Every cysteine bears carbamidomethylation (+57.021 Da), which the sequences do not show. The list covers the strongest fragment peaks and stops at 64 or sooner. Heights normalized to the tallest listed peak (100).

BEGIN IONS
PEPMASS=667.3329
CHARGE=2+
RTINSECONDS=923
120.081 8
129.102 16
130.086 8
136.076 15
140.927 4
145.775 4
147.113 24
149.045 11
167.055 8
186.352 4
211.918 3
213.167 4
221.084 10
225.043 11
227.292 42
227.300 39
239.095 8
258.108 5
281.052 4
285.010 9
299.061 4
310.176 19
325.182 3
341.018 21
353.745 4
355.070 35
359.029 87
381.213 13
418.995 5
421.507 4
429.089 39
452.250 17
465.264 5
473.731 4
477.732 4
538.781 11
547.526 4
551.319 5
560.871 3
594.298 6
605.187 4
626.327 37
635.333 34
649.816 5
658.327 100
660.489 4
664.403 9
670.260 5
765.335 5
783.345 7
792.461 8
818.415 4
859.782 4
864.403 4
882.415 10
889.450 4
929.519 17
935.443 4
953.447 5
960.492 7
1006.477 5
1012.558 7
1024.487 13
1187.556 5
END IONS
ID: EQM(ox)HQLVAAYK (0.99)
Calculated mass: 1332.6496 Da; Intensity explained: 47%; Backbone bonds with an ion: 9 of 10; From protein: Annexin A6 (ANXA6, P08133); Termini: one end was not made by the enzyme; Order not fixed by the main ion series: E1-Q2
Ions assigned:
| m/z | ion |
|---|---|
| 658.327 | prec-18^2 |
| 635.333 | prec-64^2 |
| 147.113 | y1 |
| 310.176 | y2 |
| 929.519 | y8 |
| 452.250 | y4 |
| 129.102 | y1-18 |
| 136.076 | Y immonium |
| 1024.487 | b9 |
| 381.213 | y3 |
| 538.781 | y9^2 |
| 882.415 | b7 |
| 664.403 | y6 |
| 792.461 | y7 |
| 130.086 | y1-17 |
| 1012.558 | y9-64 |
| 960.492 | b9-64 |
| 783.345 | b6 |
| 594.298 | y10-17^2 |
| 1006.477 | b9-18 |
| 258.108 | b2 |
| 1187.556 | b10 |
| 551.319 | y5 |
| 765.335 | b6-18 |
| 953.447 | b8 |
| 465.264 | y8^2 |
| 670.260 | b5 |
| 864.403 | b7-18 |
| 818.415 | b7-64 |
| 935.443 | b8-18 |
| 889.450 | b8-64 |

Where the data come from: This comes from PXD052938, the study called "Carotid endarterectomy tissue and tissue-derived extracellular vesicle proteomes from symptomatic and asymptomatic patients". organism=Homo sapiens. The peptides come from proteins digested with trypsin. Fragmentation by HCD; spectra measured on Orbitrap Exploris 480.